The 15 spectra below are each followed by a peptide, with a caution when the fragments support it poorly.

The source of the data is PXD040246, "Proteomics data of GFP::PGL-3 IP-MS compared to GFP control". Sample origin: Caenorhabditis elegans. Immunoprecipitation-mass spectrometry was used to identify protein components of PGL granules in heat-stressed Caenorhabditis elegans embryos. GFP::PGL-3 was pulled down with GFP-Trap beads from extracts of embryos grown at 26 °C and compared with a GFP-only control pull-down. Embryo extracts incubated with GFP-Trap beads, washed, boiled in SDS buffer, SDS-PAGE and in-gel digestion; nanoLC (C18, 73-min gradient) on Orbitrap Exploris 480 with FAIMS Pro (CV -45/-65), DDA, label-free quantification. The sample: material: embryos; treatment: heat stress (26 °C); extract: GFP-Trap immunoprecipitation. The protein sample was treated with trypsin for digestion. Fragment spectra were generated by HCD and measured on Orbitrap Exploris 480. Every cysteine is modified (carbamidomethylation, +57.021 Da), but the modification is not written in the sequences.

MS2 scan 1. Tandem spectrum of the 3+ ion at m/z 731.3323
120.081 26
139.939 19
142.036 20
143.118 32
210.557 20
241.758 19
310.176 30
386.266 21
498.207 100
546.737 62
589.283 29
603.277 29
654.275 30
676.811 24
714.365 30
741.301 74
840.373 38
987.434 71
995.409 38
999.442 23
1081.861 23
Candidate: GICFHHDQPIFVSGGDDYK 90%
Peak labels:
120.081 26 imm. F
139.939 19 n/a
142.036 20 n/a
143.118 32 a2
210.557 20 n/a
241.758 19 n/a
310.176 30 y2
386.266 21 n/a
498.207 100 b8²⁺
546.737 62 b9²⁺
589.283 29 n/a
603.277 29 b10²⁺
654.275 30 y6
676.811 24 b11²⁺
714.365 30 n/a
741.301 74 y7
840.373 38 y8
987.434 71 y9
995.409 38 b8
999.442 23 n/a
1081.861 23 n/a

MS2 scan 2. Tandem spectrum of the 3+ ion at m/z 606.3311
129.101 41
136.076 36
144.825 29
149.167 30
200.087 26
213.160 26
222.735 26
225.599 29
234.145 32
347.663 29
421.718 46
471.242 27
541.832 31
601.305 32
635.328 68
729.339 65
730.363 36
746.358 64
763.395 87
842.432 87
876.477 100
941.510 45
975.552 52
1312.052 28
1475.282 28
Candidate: GTGKEQQIVIQSSGGLSK 90%
Peak labels:
129.101 41 y1-H2O
136.076 36 n/a
144.825 29 n/a
149.167 30 n/a
200.087 26 n/a
213.160 26 IV internal
222.735 26 n/a
225.599 29 n/a
234.145 32 y2
347.663 29 n/a
421.718 46 b8²⁺
471.242 27 n/a
541.832 31 n/a
601.305 32 b6
635.328 68 y7
729.339 65 b7
730.363 36 n/a
746.358 64 y8-NH3
763.395 87 y8
842.432 87 b8
876.477 100 y9
941.510 45 b9
975.552 52 y10
1312.052 28 n/a
1475.282 28 n/a

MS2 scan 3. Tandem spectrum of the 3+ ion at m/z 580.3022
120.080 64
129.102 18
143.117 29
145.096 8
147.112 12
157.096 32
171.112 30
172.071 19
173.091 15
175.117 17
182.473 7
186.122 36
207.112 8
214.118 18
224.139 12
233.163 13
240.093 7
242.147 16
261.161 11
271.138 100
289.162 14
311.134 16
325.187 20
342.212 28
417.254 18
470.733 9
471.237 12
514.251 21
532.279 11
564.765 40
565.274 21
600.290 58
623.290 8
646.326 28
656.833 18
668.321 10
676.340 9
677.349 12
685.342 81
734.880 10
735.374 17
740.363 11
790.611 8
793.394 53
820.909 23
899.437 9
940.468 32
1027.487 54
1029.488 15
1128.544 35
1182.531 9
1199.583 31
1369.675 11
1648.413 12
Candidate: VGNVGLATSFFNDKNR 99%
Peak labels:
120.080 64 imm. F
129.102 18 a2
143.117 29 GL-CO internal
145.096 8 AT-CO internal
147.112 12 n/a
157.096 32 b2
171.112 30 GL internal
172.071 19 GN internal
173.091 15 AT internal
175.117 17 y1
182.473 7 n/a
186.122 36 NV-CO internal
207.112 8 n/a
214.118 18 NV internal
224.139 12 n/a
233.163 13 n/a
240.093 7 n/a
242.147 16 GLA internal
261.161 11 n/a
271.138 100 b3
289.162 14 y2
311.134 16 n/a
325.187 20 n/a
342.212 28 n/a
417.254 18 y3
470.733 9 y7²⁺
471.237 12 n/a
514.251 21 y8²⁺
532.279 11 y4
564.765 40 y9²⁺
565.274 21 n/a
600.290 58 y10²⁺
623.290 8 n/a
646.326 28 y5
656.833 18 y11²⁺
668.321 10 n/a
676.340 9 y12-H2O²⁺
677.349 12 n/a
685.342 81 y12²⁺
734.880 10 y13²⁺
735.374 17 n/a
740.363 11 n/a
790.611 8 n/a
793.394 53 y6
820.909 23 n/a
899.437 9 n/a
940.468 32 y7
1027.487 54 y8
1029.488 15 n/a
1128.544 35 y9
1182.531 9 y10-NH3
1199.583 31 y10
1369.675 11 y12
1648.413 12 n/a

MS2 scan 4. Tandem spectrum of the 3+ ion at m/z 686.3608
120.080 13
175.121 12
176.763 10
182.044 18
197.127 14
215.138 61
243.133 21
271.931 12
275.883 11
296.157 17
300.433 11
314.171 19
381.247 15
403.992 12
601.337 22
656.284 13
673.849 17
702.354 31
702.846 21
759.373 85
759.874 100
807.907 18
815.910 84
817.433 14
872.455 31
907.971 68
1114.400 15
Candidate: ELALLNGTFRPEDLANGAR 90%
Peak labels:
120.080 13 imm. F
175.121 12 y1
176.763 10 n/a
182.044 18 n/a
197.127 14 n/a
215.138 61 a2
243.133 21 b2
271.931 12 n/a
275.883 11 n/a
296.157 17 b3-H2O
300.433 11 n/a
314.171 19 b3
381.247 15 n/a
403.992 12 n/a
601.337 22 y6
656.284 13 n/a
673.849 17 y12²⁺
702.354 31 y13²⁺
702.846 21 n/a
759.373 85 y14²⁺
759.874 100 y14²⁺+i
807.907 18 n/a
815.910 84 y15²⁺
817.433 14 n/a
872.455 31 y16²⁺
907.971 68 y17²⁺
1114.400 15 n/a

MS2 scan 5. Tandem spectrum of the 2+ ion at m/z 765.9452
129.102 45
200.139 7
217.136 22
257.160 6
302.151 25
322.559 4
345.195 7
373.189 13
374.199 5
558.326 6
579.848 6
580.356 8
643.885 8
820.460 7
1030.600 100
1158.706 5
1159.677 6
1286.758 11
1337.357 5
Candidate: MIGAKPLYVALAQR 90%
Peak labels:
129.102 45 n/a
200.139 7 AK internal
217.136 22 a2
257.160 6 GAK internal
302.151 25 b3
322.559 4 n/a
345.195 7 a4
373.189 13 b4
374.199 5 n/a
558.326 6 y5
579.848 6 y10²⁺
580.356 8 n/a
643.885 8 y12²⁺
820.460 7 y7
1030.600 100 y9
1158.706 5 y10
1159.677 6 n/a
1286.758 11 y12
1337.357 5 n/a

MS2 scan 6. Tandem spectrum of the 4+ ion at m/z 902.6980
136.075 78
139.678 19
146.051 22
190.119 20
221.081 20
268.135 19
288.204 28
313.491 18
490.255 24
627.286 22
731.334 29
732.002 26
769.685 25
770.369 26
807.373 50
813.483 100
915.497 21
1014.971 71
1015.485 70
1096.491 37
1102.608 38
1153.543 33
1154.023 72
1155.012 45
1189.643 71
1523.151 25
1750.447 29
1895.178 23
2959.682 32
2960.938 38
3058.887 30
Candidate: LEGGPHSYNSRPAATTSTSNYNLSSTTPLISDLR 60%
Peak labels:
136.075 78 imm. Y
139.678 19 n/a
146.051 22 n/a
190.119 20 n/a
221.081 20 n/a
268.135 19 n/a
288.204 28 y2
313.491 18 n/a
490.255 24 y4
627.286 22 n/a
731.334 29 b21³⁺
732.002 26 n/a
769.685 25 n/a
770.369 26 n/a
807.373 50 n/a
813.483 100 y7
915.497 21 n/a
1014.971 71 b20²⁺
1015.485 70 n/a
1096.491 37 b21²⁺
1102.608 38 y10
1153.543 33 b22²⁺
1154.023 72 n/a
1155.012 45 n/a
1189.643 71 y11
1523.151 25 n/a
1750.447 29 n/a
1895.178 23 n/a
2959.682 32 n/a
2960.938 38 n/a
3058.887 30 n/a

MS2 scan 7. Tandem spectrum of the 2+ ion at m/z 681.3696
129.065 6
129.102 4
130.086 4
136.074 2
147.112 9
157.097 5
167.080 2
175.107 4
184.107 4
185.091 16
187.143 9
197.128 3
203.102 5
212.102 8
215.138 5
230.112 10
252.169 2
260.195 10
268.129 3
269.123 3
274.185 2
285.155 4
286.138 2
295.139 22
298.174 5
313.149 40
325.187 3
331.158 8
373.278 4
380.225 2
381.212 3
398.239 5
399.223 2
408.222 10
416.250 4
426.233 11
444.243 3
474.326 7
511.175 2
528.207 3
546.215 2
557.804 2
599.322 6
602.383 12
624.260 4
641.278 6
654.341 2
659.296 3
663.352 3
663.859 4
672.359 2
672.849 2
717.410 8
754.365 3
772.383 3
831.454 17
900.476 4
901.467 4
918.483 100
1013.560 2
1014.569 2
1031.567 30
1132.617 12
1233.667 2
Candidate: GATTISNDGATILK 99%
Peak labels:
129.065 6 b2
129.102 4 y1-H2O
130.086 4 y1-NH3
136.074 2 n/a
147.112 9 y1
157.097 5 n/a
167.080 2 n/a
175.107 4 TT-CO internal
184.107 4 n/a
185.091 16 TT-H2O internal
187.143 9 TI-CO internal
197.128 3 TI-H2O internal
203.102 5 TT internal
212.102 8 b3-H2O
215.138 5 TI internal
230.112 10 b3
252.169 2 n/a
260.195 10 y2
268.129 3 n/a
269.123 3 n/a
274.185 2 n/a
285.155 4 n/a
286.138 2 n/a
295.139 22 n/a
298.174 5 n/a
313.149 40 b4-H2O
325.187 3 n/a
331.158 8 b4
373.278 4 y3
380.225 2 n/a
381.212 3 n/a
398.239 5 n/a
399.223 2 n/a
408.222 10 n/a
416.250 4 a5
426.233 11 b5-H2O
444.243 3 b5
474.326 7 y4
511.175 2 n/a
528.207 3 n/a
546.215 2 n/a
557.804 2 y11-H2O²⁺
599.322 6 n/a
602.383 12 y6
624.260 4 n/a
641.278 6 n/a
654.341 2 n/a
659.296 3 n/a
663.352 3 n/a
663.859 4 n/a
672.359 2 precursor-H2O²⁺
672.849 2 precursor-NH3²⁺
717.410 8 y7
754.365 3 n/a
772.383 3 n/a
831.454 17 y8
900.476 4 y9-H2O
901.467 4 n/a
918.483 100 y9
1013.560 2 y10-H2O
1014.569 2 y10-H2O+i
1031.567 30 y10
1132.617 12 y11
1233.667 2 y12

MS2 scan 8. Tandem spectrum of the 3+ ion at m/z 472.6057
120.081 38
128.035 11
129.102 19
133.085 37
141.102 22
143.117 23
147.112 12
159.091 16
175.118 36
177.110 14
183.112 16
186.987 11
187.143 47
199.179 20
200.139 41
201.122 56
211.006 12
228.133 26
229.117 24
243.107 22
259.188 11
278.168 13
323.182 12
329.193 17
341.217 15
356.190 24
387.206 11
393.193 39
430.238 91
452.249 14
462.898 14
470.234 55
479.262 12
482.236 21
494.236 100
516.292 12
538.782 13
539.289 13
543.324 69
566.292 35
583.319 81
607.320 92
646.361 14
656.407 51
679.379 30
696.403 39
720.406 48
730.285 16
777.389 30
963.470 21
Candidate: NLQNLLILTAM[Oxidation]R 99%
Peak labels:
120.081 38 n/a
128.035 11 n/a
129.102 19 n/a
133.085 37 n/a
141.102 22 n/a
143.117 23 n/a
147.112 12 n/a
159.091 16 n/a
175.118 36 y1
177.110 14 n/a
183.112 16 n/a
186.987 11 n/a
187.143 47 n/a
199.179 20 n/a
200.139 41 a2
201.122 56 n/a
211.006 12 n/a
228.133 26 b2
229.117 24 n/a
243.107 22 QN internal
259.188 11 n/a
278.168 13 n/a
323.182 12 n/a
329.193 17 y3-CH4SO
341.217 15 NLL internal
356.190 24 b3
387.206 11 n/a
393.193 39 y3
430.238 91 y4-CH4SO
452.249 14 n/a
462.898 14 n/a
470.234 55 b4
479.262 12 n/a
482.236 21 n/a
494.236 100 y4
516.292 12 n/a
538.782 13 n/a
539.289 13 n/a
543.324 69 y5-CH4SO
566.292 35 b5-NH3
583.319 81 b5
607.320 92 y5
646.361 14 n/a
656.407 51 y6-CH4SO
679.379 30 b6-NH3
696.403 39 b6
720.406 48 y6
730.285 16 n/a
777.389 30 n/a
963.470 21 n/a

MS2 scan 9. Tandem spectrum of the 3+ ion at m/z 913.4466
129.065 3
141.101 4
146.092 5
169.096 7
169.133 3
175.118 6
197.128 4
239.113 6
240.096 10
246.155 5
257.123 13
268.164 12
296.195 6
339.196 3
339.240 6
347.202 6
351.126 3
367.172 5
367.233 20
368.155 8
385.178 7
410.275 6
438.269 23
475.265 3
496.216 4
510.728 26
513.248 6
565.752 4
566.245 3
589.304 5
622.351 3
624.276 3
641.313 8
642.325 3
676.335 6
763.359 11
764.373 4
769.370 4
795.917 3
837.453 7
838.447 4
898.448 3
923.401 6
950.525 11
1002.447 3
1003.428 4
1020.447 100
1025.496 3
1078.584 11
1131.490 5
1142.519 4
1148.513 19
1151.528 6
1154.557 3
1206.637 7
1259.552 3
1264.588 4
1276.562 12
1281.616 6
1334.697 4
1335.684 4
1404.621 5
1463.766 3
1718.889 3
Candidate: APVVAPSSQLQQQQQQPCSSNQTAR 99%
Peak labels:
129.065 3 n/a
141.101 4 a2
146.092 5 n/a
169.096 7 b2
169.133 3 PV-CO internal
175.118 6 y1
197.128 4 PV internal
239.113 6 n/a
240.096 10 n/a
246.155 5 y2
257.123 13 QQ internal
268.164 12 b3
296.195 6 PVV internal
339.196 3 n/a
339.240 6 a4
347.202 6 y3
351.126 3 n/a
367.172 5 n/a
367.233 20 b4
368.155 8 n/a
385.178 7 QQQ internal
410.275 6 a5
438.269 23 b5
475.265 3 y4
496.216 4 n/a
510.728 26 y9²⁺
513.248 6 n/a
565.752 4 y10-H2O²⁺
566.245 3 y10-NH3²⁺
589.304 5 y5
622.351 3 b7
624.276 3 n/a
641.313 8 n/a
642.325 3 n/a
676.335 6 y6
763.359 11 y7
764.373 4 n/a
769.370 4 n/a
795.917 3 n/a
837.453 7 n/a
838.447 4 n/a
898.448 3 n/a
923.401 6 y8
950.525 11 b10
1002.447 3 y9-H2O
1003.428 4 y9-NH3
1020.447 100 y9
1025.496 3 n/a
1078.584 11 b11
1131.490 5 y10-NH3
1142.519 4 y20-NH3²⁺
1148.513 19 y10
1151.528 6 n/a
1154.557 3 n/a
1206.637 7 b12
1259.552 3 n/a
1264.588 4 n/a
1276.562 12 y11
1281.616 6 n/a
1334.697 4 b13
1335.684 4 n/a
1404.621 5 y12
1463.766 3 n/a
1718.889 3 b16

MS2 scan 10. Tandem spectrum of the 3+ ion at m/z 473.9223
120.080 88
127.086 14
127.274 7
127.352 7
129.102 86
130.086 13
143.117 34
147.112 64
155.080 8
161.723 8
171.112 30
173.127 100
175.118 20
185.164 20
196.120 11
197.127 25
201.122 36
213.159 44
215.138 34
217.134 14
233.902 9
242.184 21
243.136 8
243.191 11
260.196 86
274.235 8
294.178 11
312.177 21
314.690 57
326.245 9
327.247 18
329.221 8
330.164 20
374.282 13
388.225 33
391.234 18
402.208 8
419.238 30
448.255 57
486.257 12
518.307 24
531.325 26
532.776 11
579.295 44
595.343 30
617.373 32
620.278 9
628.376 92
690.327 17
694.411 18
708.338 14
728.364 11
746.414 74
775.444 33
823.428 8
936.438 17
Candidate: ELIKEVEMGPFK 99%
Peak labels:
120.080 88 imm. F
127.086 14 n/a
127.274 7 n/a
127.352 7 n/a
129.102 86 y1-H2O
130.086 13 y1-NH3
143.117 34 n/a
147.112 64 y1
155.080 8 n/a
161.723 8 n/a
171.112 30 n/a
173.127 100 n/a
175.118 20 n/a
185.164 20 n/a
196.120 11 y3²⁺
197.127 25 n/a
201.122 36 n/a
213.159 44 n/a
215.138 34 a2
217.134 14 n/a
233.902 9 n/a
242.184 21 n/a
243.136 8 b2
243.191 11 n/a
260.196 86 n/a
274.235 8 n/a
294.178 11 y2
312.177 21 n/a
314.690 57 n/a
326.245 9 n/a
327.247 18 n/a
329.221 8 n/a
330.164 20 n/a
374.282 13 n/a
388.225 33 n/a
391.234 18 y3
402.208 8 n/a
419.238 30 n/a
448.255 57 y4
486.257 12 KEVE internal
518.307 24 n/a
531.325 26 n/a
532.776 11 y9²⁺
579.295 44 y5
595.343 30 b5-H2O
617.373 32 n/a
620.278 9 n/a
628.376 92 n/a
690.327 17 y6-H2O
694.411 18 b6-H2O
708.338 14 y6
728.364 11 n/a
746.414 74 n/a
775.444 33 n/a
823.428 8 n/a
936.438 17 n/a

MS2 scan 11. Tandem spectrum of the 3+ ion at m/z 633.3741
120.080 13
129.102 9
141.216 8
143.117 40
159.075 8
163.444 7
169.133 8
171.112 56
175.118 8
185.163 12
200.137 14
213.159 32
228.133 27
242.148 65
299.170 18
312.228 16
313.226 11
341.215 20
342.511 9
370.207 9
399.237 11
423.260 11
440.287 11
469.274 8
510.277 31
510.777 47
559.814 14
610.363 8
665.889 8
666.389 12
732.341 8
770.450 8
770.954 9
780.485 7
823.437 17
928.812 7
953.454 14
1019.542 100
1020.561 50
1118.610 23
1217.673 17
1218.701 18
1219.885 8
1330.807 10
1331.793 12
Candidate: VAAVQVIVVPVGFKTENK 99%
Peak labels:
120.080 13 imm. F
129.102 9 y1-H2O
141.216 8 n/a
143.117 40 a2
159.075 8 n/a
163.444 7 n/a
169.133 8 n/a
171.112 56 b2
175.118 8 n/a
185.163 12 VI-CO internal
200.137 14 VQ-CO internal
213.159 32 VI internal
228.133 27 VQ internal
242.148 65 b3
299.170 18 AVQ internal
312.228 16 VIV internal
313.226 11 n/a
341.215 20 b4
342.511 9 n/a
370.207 9 AAVQ internal
399.237 11 n/a
423.260 11 n/a
440.287 11 VQVI internal
469.274 8 b5
510.277 31 y9²⁺
510.777 47 n/a
559.814 14 y10²⁺
610.363 8 n/a
665.889 8 y12²⁺
666.389 12 y12²⁺+i
732.341 8 n/a
770.450 8 y14-H2O²⁺
770.954 9 y14-H2O²⁺+i
780.485 7 b8
823.437 17 y7
928.812 7 n/a
953.454 14 n/a
1019.542 100 y9
1020.561 50 n/a
1118.610 23 y10
1217.673 17 y11
1218.701 18 n/a
1219.885 8 n/a
1330.807 10 n/a
1331.793 12 n/a

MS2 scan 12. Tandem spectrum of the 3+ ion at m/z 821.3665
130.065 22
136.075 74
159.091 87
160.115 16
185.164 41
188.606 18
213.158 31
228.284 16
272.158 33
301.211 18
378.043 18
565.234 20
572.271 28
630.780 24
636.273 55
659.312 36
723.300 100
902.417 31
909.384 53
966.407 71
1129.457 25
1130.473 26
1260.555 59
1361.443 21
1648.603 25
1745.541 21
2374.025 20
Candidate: LVSSPCCIVTSEYGWSANM[Oxidation]ER 90%
Peak labels:
130.065 22 n/a
136.075 74 imm. Y
159.091 87 imm. W
160.115 16 n/a
185.164 41 a2
188.606 18 n/a
213.158 31 b2
228.284 16 n/a
272.158 33 n/a
301.211 18 n/a
378.043 18 n/a
565.234 20 y4
572.271 28 y5-CH4SO
630.780 24 n/a
636.273 55 y5
659.312 36 n/a
723.300 100 y6
902.417 31 n/a
909.384 53 y7
966.407 71 y8
1129.457 25 y9
1130.473 26 n/a
1260.555 59 n/a
1361.443 21 n/a
1648.603 25 n/a
1745.541 21 n/a
2374.025 20 n/a

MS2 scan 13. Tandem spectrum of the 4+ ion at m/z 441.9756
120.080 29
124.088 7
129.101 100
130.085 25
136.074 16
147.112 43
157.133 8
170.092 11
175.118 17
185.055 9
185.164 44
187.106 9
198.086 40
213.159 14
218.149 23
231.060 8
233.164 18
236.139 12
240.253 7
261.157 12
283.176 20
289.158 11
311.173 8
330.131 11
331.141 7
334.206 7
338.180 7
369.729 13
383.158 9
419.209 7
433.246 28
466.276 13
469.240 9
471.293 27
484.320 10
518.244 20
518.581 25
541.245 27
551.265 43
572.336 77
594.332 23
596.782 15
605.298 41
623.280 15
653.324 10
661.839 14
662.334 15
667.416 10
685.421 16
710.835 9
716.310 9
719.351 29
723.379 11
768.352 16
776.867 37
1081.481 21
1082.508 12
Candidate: IVDDLKDENEQYRK 99%
Peak labels:
120.080 29 n/a
124.088 7 n/a
129.101 100 y1-H2O
130.085 25 y1-NH3
136.074 16 imm. Y
147.112 43 y1
157.133 8 n/a
170.092 11 n/a
175.118 17 n/a
185.055 9 n/a
185.164 44 a2
187.106 9 n/a
198.086 40 n/a
213.159 14 b2
218.149 23 n/a
231.060 8 DD internal
233.164 18 n/a
236.139 12 n/a
240.253 7 n/a
261.157 12 n/a
283.176 20 n/a
289.158 11 y4-NH3²⁺
311.173 8 n/a
330.131 11 VDD internal
331.141 7 n/a
334.206 7 n/a
338.180 7 n/a
369.729 13 n/a
383.158 9 n/a
419.209 7 y6²⁺
433.246 28 n/a
466.276 13 y3
469.240 9 n/a
471.293 27 n/a
484.320 10 n/a
518.244 20 y12³⁺
518.581 25 y12³⁺+i
541.245 27 y8²⁺
551.265 43 y13³⁺
572.336 77 n/a
594.332 23 y4
596.782 15 y9-NH3²⁺
605.298 41 y9²⁺
623.280 15 n/a
653.324 10 y10-NH3²⁺
661.839 14 y10²⁺
662.334 15 n/a
667.416 10 n/a
685.421 16 n/a
710.835 9 y11-NH3²⁺
716.310 9 n/a
719.351 29 y11²⁺
723.379 11 y5
768.352 16 y12-NH3²⁺
776.867 37 y12²⁺
1081.481 21 y8
1082.508 12 n/a

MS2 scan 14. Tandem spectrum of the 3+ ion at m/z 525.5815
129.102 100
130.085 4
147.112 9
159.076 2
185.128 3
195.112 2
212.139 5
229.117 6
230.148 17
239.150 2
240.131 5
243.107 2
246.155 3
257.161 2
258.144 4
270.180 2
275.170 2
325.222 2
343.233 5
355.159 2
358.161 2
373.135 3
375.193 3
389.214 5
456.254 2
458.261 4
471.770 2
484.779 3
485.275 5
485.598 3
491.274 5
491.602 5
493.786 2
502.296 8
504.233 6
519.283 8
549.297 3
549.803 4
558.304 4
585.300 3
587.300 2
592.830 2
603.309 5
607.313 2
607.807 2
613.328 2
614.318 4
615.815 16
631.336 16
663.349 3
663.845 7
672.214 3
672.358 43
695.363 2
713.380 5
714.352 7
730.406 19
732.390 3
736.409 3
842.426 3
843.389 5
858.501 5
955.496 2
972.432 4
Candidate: ARVEEEEEVEEAR 90%
Peak labels:
129.102 100 n/a
130.085 4 n/a
147.112 9 n/a
159.076 2 n/a
185.128 3 n/a
195.112 2 n/a
212.139 5 n/a
229.117 6 n/a
230.148 17 n/a
239.150 2 n/a
240.131 5 n/a
243.107 2 n/a
246.155 3 y2
257.161 2 n/a
258.144 4 n/a
270.180 2 n/a
275.170 2 n/a
325.222 2 n/a
343.233 5 n/a
355.159 2 n/a
358.161 2 y6-NH3²⁺
373.135 3 n/a
375.193 3 y3
389.214 5 n/a
456.254 2 b4
458.261 4 n/a
471.770 2 n/a
484.779 3 n/a
485.275 5 n/a
485.598 3 n/a
491.274 5 n/a
491.602 5 n/a
493.786 2 n/a
502.296 8 n/a
504.233 6 y4
519.283 8 n/a
549.297 3 n/a
549.803 4 n/a
558.304 4 n/a
585.300 3 b5
587.300 2 n/a
592.830 2 n/a
603.309 5 y5
607.313 2 n/a
607.807 2 n/a
613.328 2 n/a
614.318 4 n/a
615.815 16 n/a
631.336 16 n/a
663.349 3 n/a
663.845 7 n/a
672.214 3 n/a
672.358 43 n/a
695.363 2 n/a
713.380 5 n/a
714.352 7 b6
730.406 19 n/a
732.390 3 n/a
736.409 3 n/a
842.426 3 n/a
843.389 5 b7
858.501 5 n/a
955.496 2 n/a
972.432 4 b8

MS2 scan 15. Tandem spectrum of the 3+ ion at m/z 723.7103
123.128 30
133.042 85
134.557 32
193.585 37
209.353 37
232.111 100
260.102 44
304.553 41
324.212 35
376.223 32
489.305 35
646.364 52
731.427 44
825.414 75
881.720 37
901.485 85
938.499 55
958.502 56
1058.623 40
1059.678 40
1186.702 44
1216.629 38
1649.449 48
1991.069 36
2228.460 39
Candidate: FPSPEAPVICIGPGTGVAPFR 90%
Peak labels:
123.128 30 n/a
133.042 85 imm. C(cam)
134.557 32 n/a
193.585 37 n/a
209.353 37 n/a
232.111 100 n/a
260.102 44 n/a
304.553 41 n/a
324.212 35 n/a
376.223 32 n/a
489.305 35 n/a
646.364 52 y6
731.427 44 n/a
825.414 75 b8
881.720 37 n/a
901.485 85 y9
938.499 55 b9
958.502 56 y10
1058.623 40 n/a
1059.678 40 n/a
1186.702 44 n/a
1216.629 38 n/a
1649.449 48 n/a
1991.069 36 n/a
2228.460 39 n/a